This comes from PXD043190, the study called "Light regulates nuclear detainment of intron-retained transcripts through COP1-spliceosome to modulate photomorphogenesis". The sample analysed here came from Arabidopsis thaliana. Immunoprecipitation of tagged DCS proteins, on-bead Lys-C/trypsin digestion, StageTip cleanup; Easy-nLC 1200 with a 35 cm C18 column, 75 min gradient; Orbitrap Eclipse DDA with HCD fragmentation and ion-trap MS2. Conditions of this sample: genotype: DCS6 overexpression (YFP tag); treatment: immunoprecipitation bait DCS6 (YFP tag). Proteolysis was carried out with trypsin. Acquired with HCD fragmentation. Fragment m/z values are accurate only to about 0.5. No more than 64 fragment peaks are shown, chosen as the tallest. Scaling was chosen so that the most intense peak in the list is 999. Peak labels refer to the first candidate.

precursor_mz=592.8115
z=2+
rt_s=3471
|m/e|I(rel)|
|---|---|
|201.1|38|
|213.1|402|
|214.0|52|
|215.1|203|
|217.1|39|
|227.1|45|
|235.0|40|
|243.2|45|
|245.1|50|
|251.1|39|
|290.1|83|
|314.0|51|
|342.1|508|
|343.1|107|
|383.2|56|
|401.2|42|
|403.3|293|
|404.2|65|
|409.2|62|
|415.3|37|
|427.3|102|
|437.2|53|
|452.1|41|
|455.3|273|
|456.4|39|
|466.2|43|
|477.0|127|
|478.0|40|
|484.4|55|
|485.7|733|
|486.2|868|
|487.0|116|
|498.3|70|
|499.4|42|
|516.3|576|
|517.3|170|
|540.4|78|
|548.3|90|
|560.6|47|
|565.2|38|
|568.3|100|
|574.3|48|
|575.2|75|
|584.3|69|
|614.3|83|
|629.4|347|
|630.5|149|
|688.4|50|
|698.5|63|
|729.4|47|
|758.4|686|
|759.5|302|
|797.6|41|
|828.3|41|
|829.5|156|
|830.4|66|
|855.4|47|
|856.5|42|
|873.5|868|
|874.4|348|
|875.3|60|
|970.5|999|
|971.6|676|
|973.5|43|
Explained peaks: 215.1: b2 | 290.1: y2 | 403.3: y3 | 404.2: y3 isotope | 409.2: b4-H2O | 427.3: b4 | 437.2: y7 2+ | 477.0: y8-H2O 2+ | 486.2: y8 2+ | 498.3: y4-H2O | 516.3: y4 | 517.3: y4 isotope | 629.4: y5 | 630.5: y5 isotope | 758.4: y6 | 759.5: y6 isotope | 855.4: y7-H2O | 873.5: y7 | 874.4: y7 isotope | 970.5: y8 | 971.6: y8 isotope
Candidate: DVPDEILIDR, very high, 99%
PTMs: none
Molecular formula: C51H85N13O19
Monoisotopic mass: 1183.6085 Da
Precursor mass error: -0.0 ppm
Explained intensity: 63%
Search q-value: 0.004
Measured neutral mass: 1183.608 Da
Peptide ends: one end was not made by the enzyme
Residues whose order the peaks leave open: D1-V2, D9-R10